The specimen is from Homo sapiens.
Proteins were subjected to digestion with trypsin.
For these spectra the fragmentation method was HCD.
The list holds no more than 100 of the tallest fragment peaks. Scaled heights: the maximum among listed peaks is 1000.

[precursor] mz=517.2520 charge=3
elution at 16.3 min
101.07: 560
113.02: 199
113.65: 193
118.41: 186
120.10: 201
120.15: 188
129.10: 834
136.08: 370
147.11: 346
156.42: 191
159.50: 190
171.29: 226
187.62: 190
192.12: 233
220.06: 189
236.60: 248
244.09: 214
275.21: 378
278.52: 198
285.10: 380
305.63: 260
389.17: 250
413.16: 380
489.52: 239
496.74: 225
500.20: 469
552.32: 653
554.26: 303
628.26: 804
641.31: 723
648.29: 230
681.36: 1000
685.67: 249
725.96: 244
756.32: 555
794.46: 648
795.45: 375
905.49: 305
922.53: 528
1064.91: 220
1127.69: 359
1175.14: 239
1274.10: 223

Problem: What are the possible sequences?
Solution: HM[Oxidation]QSQQLENYKK (99%)

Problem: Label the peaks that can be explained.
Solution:
immonium Q 101.07
y1-H2O 129.10
immonium Y 136.08
y1 147.11
y2 275.21
b2 285.10
b5-H2O²⁺ 305.63
b3 413.16
b4 500.20
y4 552.32
b5 628.26
y5 681.36
b6 756.32
y6 794.46
y7-NH3 905.49

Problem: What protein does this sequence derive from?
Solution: Dysbindin (DTNBP1, Q96EV8), residues 149 to 160.